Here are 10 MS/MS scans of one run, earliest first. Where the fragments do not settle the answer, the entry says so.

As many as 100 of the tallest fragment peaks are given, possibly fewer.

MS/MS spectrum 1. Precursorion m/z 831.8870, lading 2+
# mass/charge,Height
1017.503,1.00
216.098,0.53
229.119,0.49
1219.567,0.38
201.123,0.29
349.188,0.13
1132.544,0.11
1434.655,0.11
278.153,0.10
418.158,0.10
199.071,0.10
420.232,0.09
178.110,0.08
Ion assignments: y2 +MK = 278.153, y3 +A = 349.188, y4 +A = 420.232, y10 = 1017.503, y11 +D = 1132.544, y12 +S = 1219.567, y14 +SQ = 1434.655, b2 +VE = 229.119, a2 = 201.123, int SQ = 216.098, int SQSD = 418.158
Best match: VESQSDPEAQTAAAMK (90%)

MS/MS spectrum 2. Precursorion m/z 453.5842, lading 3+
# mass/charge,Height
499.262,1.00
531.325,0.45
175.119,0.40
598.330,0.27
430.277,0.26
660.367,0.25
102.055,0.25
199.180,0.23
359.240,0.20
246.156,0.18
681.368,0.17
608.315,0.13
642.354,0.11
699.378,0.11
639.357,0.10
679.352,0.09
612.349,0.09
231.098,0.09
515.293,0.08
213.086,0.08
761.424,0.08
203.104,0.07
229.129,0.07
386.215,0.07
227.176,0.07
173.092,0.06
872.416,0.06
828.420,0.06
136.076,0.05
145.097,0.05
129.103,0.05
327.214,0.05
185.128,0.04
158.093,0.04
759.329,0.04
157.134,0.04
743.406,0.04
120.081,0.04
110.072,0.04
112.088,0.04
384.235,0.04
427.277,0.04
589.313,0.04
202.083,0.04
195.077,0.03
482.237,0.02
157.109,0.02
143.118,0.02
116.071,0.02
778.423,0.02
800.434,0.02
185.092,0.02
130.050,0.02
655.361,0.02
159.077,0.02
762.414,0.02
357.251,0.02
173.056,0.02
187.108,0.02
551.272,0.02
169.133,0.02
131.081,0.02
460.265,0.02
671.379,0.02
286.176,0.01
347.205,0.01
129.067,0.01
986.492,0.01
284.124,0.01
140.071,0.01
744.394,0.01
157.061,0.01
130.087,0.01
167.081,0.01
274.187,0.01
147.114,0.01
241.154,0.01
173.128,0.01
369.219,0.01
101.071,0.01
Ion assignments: y1 +R = 175.119, y2 +A = 246.156, y3 +I = 359.240, y4 +A = 430.277, y5 +T = 531.325, y6 +E = 660.367, b3 +RGI = 327.214, b4 +G = 384.235, b5 +D = 499.262, b6 +V = 598.330, b7 +T = 699.378, b8 +E = 828.420, y1-H2O = 157.109, y1-NH3 = 158.093, y2-NH3 = 229.129, y6-H2O = 642.354, y7-H2O = 743.406, y7-NH3 = 744.394, b5-NH3 = 482.237, b7-H2O = 681.368, a7 = 671.379, int TA-CO = 145.097, int AI-CO = 157.134, int GD = 173.056, int TA = 173.092, int AI = 185.128, int TE-CO = 203.104, int TE-H2O = 213.086, int TE = 231.098, int TAI = 286.176, imm. E = 102.055, imm. R-NH3 = 112.088
Best match: RGIGDVTETAIAR (99%)

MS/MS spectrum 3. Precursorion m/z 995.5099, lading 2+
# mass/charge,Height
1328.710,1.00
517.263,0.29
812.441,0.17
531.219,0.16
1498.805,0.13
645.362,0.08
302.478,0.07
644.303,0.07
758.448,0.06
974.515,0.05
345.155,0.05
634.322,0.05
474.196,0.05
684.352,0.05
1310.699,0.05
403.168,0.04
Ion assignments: y5 = 517.263, y6 +K = 645.362, y7 +I = 758.448, y9 +SE = 974.515, y13 = 1328.710, y15 +GL = 1498.805, y13-H2O = 1310.699, b4-H2O = 403.168, b5-H2O = 474.196, b6-H2O = 531.219, b7-H2O = 644.303
Best match: EGSFAGLPGSISEIKPESGK (90%)

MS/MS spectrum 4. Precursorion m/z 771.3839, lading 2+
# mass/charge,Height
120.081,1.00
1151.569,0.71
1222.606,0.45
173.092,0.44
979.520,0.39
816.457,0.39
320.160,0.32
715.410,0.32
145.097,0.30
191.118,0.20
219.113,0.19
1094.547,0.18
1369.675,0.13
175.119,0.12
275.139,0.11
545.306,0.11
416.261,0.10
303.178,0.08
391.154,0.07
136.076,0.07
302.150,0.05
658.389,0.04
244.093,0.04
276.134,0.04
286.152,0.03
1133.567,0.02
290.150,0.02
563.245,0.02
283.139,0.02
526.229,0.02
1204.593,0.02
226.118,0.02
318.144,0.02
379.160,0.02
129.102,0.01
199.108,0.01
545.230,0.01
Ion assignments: y1 +R = 175.119, y2 +Q = 303.178, y3 +I = 416.261, y4 +E = 545.306, y5 +L = 658.389, y6 +G = 715.410, y7 +T = 816.457, y8 +Y = 979.520, y9 +D = 1094.547, y10 +G = 1151.569, y11 +A = 1222.606, y12 +F = 1369.675, b2 +TA = 173.092, b3 +F = 320.160, b6 +AGD = 563.245, y2-NH3 = 286.152, y10-H2O = 1133.567, y11-H2O = 1204.593, b3-H2O = 302.150, b6-H2O = 545.230, a2 = 145.097, int AF-CO = 191.118, int AF = 219.113, int AGD = 244.093, int FAG = 276.134, int AFA = 290.150, imm. F = 120.081, imm. Y = 136.076
Best match: TAFAGDYTGLEIQR (99%)

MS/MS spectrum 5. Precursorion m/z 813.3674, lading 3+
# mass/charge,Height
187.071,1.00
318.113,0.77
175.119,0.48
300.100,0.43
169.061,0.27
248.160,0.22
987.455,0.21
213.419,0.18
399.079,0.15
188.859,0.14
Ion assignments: y2 +TK = 248.160, y17++ = 987.455, b2 +EG = 187.071, b3 +M = 318.113, b2-H2O = 169.061, b3-H2O = 300.100
Best match: EGMFPPIVM(+15.99)DEERDDEGNITK (60%)

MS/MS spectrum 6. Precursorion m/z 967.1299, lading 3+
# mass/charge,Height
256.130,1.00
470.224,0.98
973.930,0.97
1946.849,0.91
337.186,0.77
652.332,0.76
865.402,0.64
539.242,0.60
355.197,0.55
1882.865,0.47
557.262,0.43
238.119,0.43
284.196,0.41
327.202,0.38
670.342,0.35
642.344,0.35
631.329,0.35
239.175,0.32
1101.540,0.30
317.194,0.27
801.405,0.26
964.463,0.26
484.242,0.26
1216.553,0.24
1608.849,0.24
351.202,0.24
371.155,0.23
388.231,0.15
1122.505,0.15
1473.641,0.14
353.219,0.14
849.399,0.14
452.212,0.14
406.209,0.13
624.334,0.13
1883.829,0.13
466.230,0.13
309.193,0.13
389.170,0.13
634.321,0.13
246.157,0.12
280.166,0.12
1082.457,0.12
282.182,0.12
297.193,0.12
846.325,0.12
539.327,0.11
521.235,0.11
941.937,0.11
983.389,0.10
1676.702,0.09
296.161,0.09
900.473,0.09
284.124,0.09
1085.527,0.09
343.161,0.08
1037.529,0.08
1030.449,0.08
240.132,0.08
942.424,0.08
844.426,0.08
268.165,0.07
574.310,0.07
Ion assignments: y2 +AR = 246.157, y3 +A = 317.194, y4 +A = 388.231, y5 +W = 574.310, y6 +G = 631.329, y8 +SM(+15.99) = 865.402, y9 +V = 964.463, y10 +H = 1101.540, y11 +D = 1216.553, y13 +QE = 1473.641, y18 = 1946.849, y18++ = 973.930, b3 +LAV = 284.196, b6 +PAS = 539.327, y8-CH4SO = 801.405, y9-CH4SO = 900.473, y10-CH4SO = 1037.529, y21-H2O++ = 1122.505, int PAS-H2O = 238.119, int PAS = 256.130, int AVP = 268.165, int PSSA = 343.161, int VPAS = 355.197, int SVDS = 389.170, int PASVD = 470.224
Best match: LAVPASVDSIPSSAMQEDHVSM(+15.99)GWAAAR (90%)

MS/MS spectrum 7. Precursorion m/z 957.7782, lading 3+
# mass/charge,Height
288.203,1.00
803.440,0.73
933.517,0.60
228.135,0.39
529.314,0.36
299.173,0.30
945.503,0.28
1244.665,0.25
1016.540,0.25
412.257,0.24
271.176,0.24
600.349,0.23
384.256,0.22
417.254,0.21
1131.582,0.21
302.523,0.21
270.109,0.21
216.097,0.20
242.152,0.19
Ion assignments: y4 = 417.254, y8 = 803.440, y10 +AA = 945.503, y11 +A = 1016.540, y12 +D = 1131.582, y13 +L = 1244.665, int GPD = 270.109
Best match: M(+15.99)RDEATDYGPDAAAFLDAAAGTLDGGKR (60%)

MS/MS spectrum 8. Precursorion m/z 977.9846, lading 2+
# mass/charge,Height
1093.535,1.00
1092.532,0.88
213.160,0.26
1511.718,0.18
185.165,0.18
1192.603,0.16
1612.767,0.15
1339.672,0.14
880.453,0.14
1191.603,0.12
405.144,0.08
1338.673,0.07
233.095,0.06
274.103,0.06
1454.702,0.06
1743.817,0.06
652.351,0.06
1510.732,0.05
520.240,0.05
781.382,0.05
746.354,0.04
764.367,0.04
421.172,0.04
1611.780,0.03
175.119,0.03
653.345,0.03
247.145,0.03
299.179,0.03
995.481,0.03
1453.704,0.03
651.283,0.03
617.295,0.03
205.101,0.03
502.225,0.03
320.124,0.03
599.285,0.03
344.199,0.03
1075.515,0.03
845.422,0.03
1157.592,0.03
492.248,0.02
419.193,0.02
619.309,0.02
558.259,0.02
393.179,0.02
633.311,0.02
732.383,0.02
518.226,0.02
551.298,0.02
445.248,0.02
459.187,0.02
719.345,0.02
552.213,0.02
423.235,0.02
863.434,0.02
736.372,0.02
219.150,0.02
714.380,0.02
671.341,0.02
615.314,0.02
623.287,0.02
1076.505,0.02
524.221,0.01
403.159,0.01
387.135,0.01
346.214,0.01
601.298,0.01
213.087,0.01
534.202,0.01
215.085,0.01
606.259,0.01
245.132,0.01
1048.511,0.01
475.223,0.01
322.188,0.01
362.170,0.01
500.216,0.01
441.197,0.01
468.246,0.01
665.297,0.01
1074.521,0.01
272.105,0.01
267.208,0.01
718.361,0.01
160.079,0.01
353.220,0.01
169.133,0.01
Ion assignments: y1 +R = 175.119, y2 +F = 322.188, y3 +T = 423.235, y5 +GA = 551.298, y7 +ET = 781.382, y8 +V = 880.453, y9 +D = 995.481, y10 +P = 1092.532, y11 +V = 1191.603, y12 +F = 1338.673, y13 +D = 1453.704, y14 +G = 1510.732, y15 +T = 1611.780, b2 +VL = 213.160, b3 +M = 344.199, b4 +T = 445.248, b6 +GD = 617.295, b7 +F = 764.367, b8 +V = 863.434, b10 +PD = 1075.515, y10-H2O = 1074.521, b6-H2O = 599.285, b7-H2O = 746.354, b8-H2O = 845.422, a2 = 185.165, a7 = 736.372, int MT-CO = 205.101, int PD = 213.087, int MT-H2O = 215.085, int FV-CO = 219.150, int MT = 233.095, int LM = 245.132, int FV = 247.145, int TGD = 274.103, int GDF = 320.124, int DFV = 362.170, int MTGD = 405.144, int GDFV = 419.193, int TGDF = 421.172, int PDVE = 441.197, y10 isotope = 1093.535, y11 isotope = 1192.603
Best match: VLMTGDFVPDVETGATFR (99%)

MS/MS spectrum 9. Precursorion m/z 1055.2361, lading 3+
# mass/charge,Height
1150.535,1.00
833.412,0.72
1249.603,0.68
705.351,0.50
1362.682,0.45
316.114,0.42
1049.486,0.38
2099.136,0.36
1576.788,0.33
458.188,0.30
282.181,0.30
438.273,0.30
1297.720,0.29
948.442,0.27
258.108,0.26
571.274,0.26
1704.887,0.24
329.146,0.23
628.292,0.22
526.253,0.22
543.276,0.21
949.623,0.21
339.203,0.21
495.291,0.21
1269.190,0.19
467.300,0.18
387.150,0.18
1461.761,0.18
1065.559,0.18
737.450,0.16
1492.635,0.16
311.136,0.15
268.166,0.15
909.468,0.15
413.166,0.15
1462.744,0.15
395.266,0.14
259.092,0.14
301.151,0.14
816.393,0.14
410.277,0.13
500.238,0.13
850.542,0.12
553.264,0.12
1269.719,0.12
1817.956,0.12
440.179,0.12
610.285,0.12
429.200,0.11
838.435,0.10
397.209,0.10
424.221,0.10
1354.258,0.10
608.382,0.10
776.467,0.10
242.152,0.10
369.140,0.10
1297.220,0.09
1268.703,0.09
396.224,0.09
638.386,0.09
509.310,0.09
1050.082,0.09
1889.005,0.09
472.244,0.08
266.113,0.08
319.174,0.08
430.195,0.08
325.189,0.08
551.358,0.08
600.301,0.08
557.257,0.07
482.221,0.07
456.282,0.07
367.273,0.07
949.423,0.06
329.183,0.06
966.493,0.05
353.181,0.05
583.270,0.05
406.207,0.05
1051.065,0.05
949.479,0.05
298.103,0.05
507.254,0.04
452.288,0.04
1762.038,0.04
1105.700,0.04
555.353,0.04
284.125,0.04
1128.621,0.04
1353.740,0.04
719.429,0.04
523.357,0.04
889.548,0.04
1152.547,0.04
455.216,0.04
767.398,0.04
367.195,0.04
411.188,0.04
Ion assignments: y3 +GSR = 319.174, y4 +S = 406.207, y5 +T = 507.254, y7 +PT = 705.351, y7++ = 353.181, y8 +Q = 833.412, y9 +D = 948.442, y10 +T = 1049.486, y11 +T = 1150.535, y12 +V = 1249.603, y13 +L = 1362.682, y14 +V = 1461.761, y15 +D = 1576.788, y16 +K = 1704.887, y17 +I = 1817.956, y18 +A = 1889.005, y20 +PL = 2099.136, y20++ = 1050.082, y25++ = 1268.703, y26++ +G = 1297.220, y27++ +L = 1353.740, b4 = 329.146, b5 +E = 458.188, b6 +L = 571.274, b7 +G = 628.292, b9 +PL = 838.435, b10 +A = 909.468, b11 +G = 966.493, b12 +V = 1065.559, y8-NH3 = 816.393, b4-H2O = 311.136, b5-H2O = 440.179, b6-H2O = 553.264, b7-H2O = 610.285, a4 = 301.151, a5 = 430.195, a6 = 543.276, a7 = 600.301, int LAG = 242.152, int AGE = 258.108, int EE = 259.092, int LGP = 268.166, int PLA = 282.181, int GEE-H2O = 298.103, int GEE = 316.114, int AGVP = 325.189, int GPLA = 339.203, int AGEE = 387.150, int PLAI = 395.266, int ELGP = 397.209, int GEEL = 429.200, int PLAGV = 438.273, int IKDV = 456.282, int PLAIK = 523.357, int PLAIKD = 638.386
Best match: AAGEELGPLAGVPLAIKDVLVTTDQPTTSGSR (99%)

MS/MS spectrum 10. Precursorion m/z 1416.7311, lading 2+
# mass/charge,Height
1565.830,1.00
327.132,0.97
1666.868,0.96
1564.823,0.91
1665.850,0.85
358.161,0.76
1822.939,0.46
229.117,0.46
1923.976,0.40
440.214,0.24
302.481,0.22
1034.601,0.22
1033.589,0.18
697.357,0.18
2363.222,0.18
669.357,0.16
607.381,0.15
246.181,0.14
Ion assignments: y2 +VK = 246.181, y5 +YVV = 607.381, y9 = 1033.589, y14 = 1564.823, y15 +T = 1665.850, b2 +LD = 229.117, b3 +E = 358.161, int PND = 327.132, int IPND = 440.214, y9 isotope = 1034.601, y14 isotope = 1565.830
Best match: LDEIPNDITGVTPASFEPTLDYVVVK (90%)

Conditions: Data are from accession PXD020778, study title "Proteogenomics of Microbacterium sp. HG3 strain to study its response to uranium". This sample is of Microbacterium sp. origin. Experimental condition: strain: HG3. Proteins were cut into peptides with trypsin. The mass spectrometer used for acquisition was Q Exactive HF.